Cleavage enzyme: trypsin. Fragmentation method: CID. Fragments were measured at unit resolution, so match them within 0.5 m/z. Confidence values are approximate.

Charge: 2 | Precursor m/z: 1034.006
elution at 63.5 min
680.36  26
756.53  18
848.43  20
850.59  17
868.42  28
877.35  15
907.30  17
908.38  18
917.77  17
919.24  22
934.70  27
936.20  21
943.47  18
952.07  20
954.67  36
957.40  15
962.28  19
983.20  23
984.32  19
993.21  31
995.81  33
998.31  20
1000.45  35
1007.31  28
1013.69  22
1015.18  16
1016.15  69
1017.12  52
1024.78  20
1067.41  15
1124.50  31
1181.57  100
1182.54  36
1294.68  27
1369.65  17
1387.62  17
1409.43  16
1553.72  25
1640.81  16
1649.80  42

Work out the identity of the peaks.
y6 680.36, y9 1067.41, y10 1124.50, y11 1181.57, y12 1294.68, y15 1553.72, y16 1640.81, y17(2+) 877.35, b10 943.47, b11 1000.45, b14 1387.62, b16 1649.80, b9-18 868.42, b14-18 1369.65, y11 iso1 1182.54

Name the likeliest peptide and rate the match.
ALELSGSDLGGC[+57.0215]NLYVAEAK
Est. probability: 99%

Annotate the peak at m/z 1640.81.
The peak at m/z 1640.81 comes from y16, that is, the last 16 residues (SGSDLGGCNLYVAEAK), charge 1+.

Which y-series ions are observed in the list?
y6, y9, y10, y11, y12, y15, y16 and y17.

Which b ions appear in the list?
b10, b11, b14 and b16.